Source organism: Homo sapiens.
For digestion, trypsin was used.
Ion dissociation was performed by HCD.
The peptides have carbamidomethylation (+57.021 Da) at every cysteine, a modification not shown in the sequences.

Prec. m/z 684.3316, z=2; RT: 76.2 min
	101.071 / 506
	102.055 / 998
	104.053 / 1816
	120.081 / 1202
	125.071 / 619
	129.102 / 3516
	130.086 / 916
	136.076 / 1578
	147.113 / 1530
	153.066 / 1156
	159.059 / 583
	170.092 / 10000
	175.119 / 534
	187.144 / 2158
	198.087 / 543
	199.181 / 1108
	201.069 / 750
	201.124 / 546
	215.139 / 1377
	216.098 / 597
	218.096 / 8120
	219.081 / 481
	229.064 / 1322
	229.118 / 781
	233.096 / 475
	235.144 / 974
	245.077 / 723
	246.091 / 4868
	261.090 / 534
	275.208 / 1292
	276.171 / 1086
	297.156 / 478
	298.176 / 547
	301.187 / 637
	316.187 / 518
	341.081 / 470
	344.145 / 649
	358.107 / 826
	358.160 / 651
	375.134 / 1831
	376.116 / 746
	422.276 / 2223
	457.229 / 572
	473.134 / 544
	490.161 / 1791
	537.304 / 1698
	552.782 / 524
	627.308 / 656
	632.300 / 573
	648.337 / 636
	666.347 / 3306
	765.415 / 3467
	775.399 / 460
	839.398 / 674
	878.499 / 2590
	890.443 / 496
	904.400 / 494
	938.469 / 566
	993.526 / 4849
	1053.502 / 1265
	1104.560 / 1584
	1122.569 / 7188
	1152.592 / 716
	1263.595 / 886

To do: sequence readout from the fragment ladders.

The precursor m/z of 684.3316 at charge 2+ translates to a neutral mass of 1366.649 Da.

y series | from C-terminus | start H2O + H+ (19.018):
y1 147.113: +128.095 = K
y2 275.208: +128.095 = K
y3 422.276: +147.068 = F
y4 537.304: +115.028 = D
y5 666.347: +129.043 = E
y6 765.415: +99.068 = V
y7 878.499: +113.084 = L/I
y8 993.526: +115.027 = D
y9 1122.569: +129.043 = E
From the last y ion to the whole peptide (MH+): 245.09 = a gap that may be M + N (this step gives no order)

The b series is read from the N-terminus and starts from a proton (1.007):
b2 246.091: +245.084 = a gap that may be M + N (this step gives no order)
b3 375.134: +129.043 = E
b4 490.161: +115.027 = D

Combined: {245.084}EDLVEDFKK. These steps give only the mass of each gap. Read L as L or I.

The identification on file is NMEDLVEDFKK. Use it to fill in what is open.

245.084 Da is NM, whose residues add up to 245.083.
The peptide's calculated mass is 1366.644 Da.

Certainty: secure, 99%
Assigned peaks:
147.113 y1
275.208 y2
422.276 y3
537.304 y4
666.347 y5
765.415 y6
878.499 y7
993.526 y8
1122.569 y9
627.308 y10^2
246.091 b2
375.134 b3
490.161 b4
129.102 y1-H2O
130.086 y1-NH3
648.337 y5-H2O
1104.560 y9-H2O
552.782 y9-H2O^2
229.064 b2-NH3
358.107 b3-NH3
473.134 b4-NH3
218.096 a2
201.124 internal-DL-CO
229.118 internal-DL
233.096 internal-ME-CO
245.077 internal-ED
261.090 internal-ME
276.171 internal-FK
344.145 internal-VED
358.160 internal-EDL
376.116 internal-MED
457.229 internal-EDLV
102.055 immonium E
104.053 immonium M
120.081 immonium F